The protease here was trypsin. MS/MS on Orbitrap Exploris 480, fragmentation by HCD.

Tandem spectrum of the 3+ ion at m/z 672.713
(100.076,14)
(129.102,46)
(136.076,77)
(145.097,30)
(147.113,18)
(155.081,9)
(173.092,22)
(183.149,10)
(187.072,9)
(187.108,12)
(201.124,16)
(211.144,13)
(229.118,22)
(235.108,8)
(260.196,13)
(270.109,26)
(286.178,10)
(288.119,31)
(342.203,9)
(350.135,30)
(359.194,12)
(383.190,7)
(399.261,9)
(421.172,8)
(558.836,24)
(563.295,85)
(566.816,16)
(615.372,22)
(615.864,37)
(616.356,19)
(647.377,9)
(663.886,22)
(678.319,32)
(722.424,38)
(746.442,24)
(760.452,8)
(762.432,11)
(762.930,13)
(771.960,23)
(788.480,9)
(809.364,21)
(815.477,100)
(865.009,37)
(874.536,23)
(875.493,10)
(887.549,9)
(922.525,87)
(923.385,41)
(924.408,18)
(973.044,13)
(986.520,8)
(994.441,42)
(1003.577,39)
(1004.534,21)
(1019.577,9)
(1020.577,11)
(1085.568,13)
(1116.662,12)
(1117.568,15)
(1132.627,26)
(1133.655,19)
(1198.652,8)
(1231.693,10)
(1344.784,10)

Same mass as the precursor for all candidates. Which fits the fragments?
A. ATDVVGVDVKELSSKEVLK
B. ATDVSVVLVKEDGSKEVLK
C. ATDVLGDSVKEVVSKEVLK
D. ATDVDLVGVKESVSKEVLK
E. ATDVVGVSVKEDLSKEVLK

Select B (ATDVSVVLVKEDGSKEVLK).

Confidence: near certain, 99%
Interpreted peaks: 815.477 (y15^2), 922.525 (y17^2), 129.102 (y1-H2O), 722.424 (y13^2), 865.009 (y16^2), 288.119 (b3), 145.097 (a2), 1132.627 (y10), 270.109 (b3-H2O), 771.960 (y14^2), 663.886 (y12-H2O^2), 173.092 (b2), 229.118 (int. EV), 1004.534 (y9), 616.356 (y11^2), 147.113 (y1), 201.124 (int. EV-CO), 566.816 (y10^2), 973.044 (y18^2), 260.196 (y2), 187.108 (int. VS), 875.493 (y8), 1231.693 (y11), 286.178 (int. VSV), 1344.784 (y12), 342.203 (int. EVL), 155.081 (b2-H2O), 399.261 (int. SVVL), 986.520 (y9-H2O), 760.452 (y7)